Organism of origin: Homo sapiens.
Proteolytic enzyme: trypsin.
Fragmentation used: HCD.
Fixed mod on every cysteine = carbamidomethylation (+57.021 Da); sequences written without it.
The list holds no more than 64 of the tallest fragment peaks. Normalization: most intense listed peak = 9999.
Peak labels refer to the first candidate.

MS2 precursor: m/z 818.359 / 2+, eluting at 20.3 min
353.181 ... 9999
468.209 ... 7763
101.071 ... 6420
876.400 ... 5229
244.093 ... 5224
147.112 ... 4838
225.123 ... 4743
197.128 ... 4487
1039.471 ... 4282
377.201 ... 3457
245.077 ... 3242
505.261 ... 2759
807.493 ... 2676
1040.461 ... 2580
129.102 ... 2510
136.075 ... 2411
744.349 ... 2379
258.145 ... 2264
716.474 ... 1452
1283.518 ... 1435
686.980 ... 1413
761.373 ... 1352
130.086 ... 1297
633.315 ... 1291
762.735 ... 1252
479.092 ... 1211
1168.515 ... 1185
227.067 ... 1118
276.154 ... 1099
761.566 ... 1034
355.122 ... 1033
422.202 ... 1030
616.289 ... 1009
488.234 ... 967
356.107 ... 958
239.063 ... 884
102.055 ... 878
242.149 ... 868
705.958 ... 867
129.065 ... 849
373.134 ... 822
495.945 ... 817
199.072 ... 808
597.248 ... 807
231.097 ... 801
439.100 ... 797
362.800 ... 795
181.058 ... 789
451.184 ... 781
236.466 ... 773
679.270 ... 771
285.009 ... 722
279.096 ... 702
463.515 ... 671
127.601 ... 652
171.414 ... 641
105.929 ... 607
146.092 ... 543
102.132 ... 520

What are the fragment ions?
147.112 -> y1 +K, 276.154 -> y2 +E, 377.201 -> y3 +T, 505.261 -> y4 +Q, 633.315 -> y5 +Q, 761.373 -> y6 +Q, 876.400 -> y7 +D, 1039.471 -> y8 +Y, 1168.515 -> y9 +E, 1283.518 -> y10 +D, 225.123 -> b2 +(-17.03)-QL, 353.181 -> b3 +Q, 468.209 -> b4 +D, 597.248 -> b5 +E, 129.102 -> y1-H2O, 130.086 -> y1-NH3, 258.145 -> y2-H2O, 488.234 -> y4-NH3, 616.289 -> y5-NH3, 744.349 -> y6-NH3, 451.184 -> b4-NH3, 197.128 -> a2, 227.067 -> internal-DE-H2O, 231.097 -> internal-TE, 242.149 -> internal-LQ, 244.093 -> internal-QD, 245.077 -> internal-DE, 279.096 -> internal-YD, 355.122 -> internal-QDE-H2O, 373.134 -> internal-QDE, 101.071 -> imm. Q, 102.055 -> imm. E, 136.075 -> imm. Y

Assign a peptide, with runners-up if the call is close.
#1 (-17.03)-QLQDEYDQQQTEK (secure, 99%)

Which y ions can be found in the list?
y1, y2, y3, y4, y5, y6, y7, y8, y9 and y10.

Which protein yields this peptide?
Rabenosyn-5 (RBSN, Q9H1K0), residues 491 to 503.

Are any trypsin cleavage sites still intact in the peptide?
There are none.